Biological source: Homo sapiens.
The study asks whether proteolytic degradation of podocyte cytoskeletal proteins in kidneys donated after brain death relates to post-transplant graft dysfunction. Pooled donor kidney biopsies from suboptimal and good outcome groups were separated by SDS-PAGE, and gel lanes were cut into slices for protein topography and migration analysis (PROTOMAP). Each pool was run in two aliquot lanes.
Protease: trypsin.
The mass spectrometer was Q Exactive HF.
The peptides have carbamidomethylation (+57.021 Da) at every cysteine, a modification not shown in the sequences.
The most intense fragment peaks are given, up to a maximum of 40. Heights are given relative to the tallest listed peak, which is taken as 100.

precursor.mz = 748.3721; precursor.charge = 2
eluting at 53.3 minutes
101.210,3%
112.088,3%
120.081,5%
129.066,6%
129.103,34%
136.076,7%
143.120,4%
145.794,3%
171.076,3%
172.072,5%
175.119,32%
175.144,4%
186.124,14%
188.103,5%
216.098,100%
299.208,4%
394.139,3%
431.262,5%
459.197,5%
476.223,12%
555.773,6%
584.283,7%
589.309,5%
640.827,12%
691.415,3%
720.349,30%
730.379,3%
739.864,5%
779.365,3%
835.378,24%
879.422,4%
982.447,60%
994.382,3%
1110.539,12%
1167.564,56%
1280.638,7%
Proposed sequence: TNIGKFDMIWDR
Match confidence: confident
Other possibilities: nothing close
Chemical formula: C67H102N18O19S
Theoretical neutral mass: 1494.7289 Da
Precursor error: +0.5 ppm
Bond coverage: 9 of 11
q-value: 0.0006
Species: Homo sapiens
Measured neutral mass: 1494.730 Da
Peak identities: 216.098 [b2] | 982.447 [y7] | 1167.564 [y9] | 175.119 [y1] | 720.349 [y5] | 835.378 [y6] | 186.124 [internal GK] | 640.827 [y10²⁺] | 476.223 [y3] | 1110.539 [y8] | 584.283 [y9²⁺] | 1280.638 [y10] | 555.773 [y8²⁺] | 459.197 [y3-NH3] | 739.864 [precursor-NH3²⁺] | 589.309 [y4] | 188.103 [a2] | 120.081 [immonium F] | 299.208 [internal IGK] | 112.088 [immonium R-NH3]